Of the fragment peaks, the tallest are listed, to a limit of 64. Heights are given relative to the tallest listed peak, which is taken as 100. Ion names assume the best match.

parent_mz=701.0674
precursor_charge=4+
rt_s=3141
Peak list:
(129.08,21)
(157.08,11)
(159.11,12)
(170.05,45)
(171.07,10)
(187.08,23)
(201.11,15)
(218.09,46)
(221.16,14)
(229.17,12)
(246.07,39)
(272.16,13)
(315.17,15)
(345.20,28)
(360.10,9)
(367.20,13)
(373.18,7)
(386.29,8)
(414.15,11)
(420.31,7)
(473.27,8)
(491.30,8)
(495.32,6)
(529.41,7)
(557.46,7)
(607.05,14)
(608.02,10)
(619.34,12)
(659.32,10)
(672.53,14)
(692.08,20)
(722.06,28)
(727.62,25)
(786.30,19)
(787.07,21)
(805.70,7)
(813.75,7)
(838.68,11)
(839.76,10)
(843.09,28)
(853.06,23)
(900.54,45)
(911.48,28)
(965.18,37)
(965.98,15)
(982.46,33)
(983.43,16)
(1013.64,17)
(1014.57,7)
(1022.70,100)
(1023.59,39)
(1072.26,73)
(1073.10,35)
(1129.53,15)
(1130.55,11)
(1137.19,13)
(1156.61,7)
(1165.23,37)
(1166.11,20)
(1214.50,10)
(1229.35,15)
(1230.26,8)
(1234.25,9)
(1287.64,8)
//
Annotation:
129.08,y(1)-H2O
187.08,y(2)-NH3
218.09,a(2)
229.17,b(2)-NH3
246.07,b(2)
345.20,b(3)
367.20,y(3)
473.27,b(5)
495.32,y(4)
557.46,y(9)²⁺
659.32,b(7)
672.53,y(11)²⁺
722.06,y(12)²⁺
786.30,y(13)²⁺
843.09,y(14)²⁺
853.06,y(23)³⁺
900.54,y(15)²⁺
965.18,y(16)²⁺
1013.64,y(17)-H2O²⁺
1022.70,y(17)²⁺
1072.26,y(18)²⁺
1165.23,y(20)²⁺
1214.50,y(10)
1229.35,y(22)²⁺
Candidate peptides:
1) NMVGAGEVDEDLEVETKEECEKYGK (0.99)
PTMs: none | Molecular formula: C116H185N29O47S2 | From protein: Splicing factor 45 (Rbm17, Q8JZX4) | Position in protein: 315-339 | Organism: Mus musculus | Residues whose order the peaks leave open: N1-M2, G4-A5, G6-E7, K17-E21, Y23-K25

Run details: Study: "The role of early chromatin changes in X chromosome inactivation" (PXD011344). Origin (species): Mus musculus. Experimental condition: strain: TX1072 female embryonic stem cell line or derived clone; material: embryonic stem cell nuclear extract; extract: anti-FLAG immunoprecipitation, on-bead digest. Protease for the digest: trypsin. Instrument = Orbitrap Fusion; fragmentation = HCD. Fragments were measured at unit resolution, so match them within 0.5 m/z.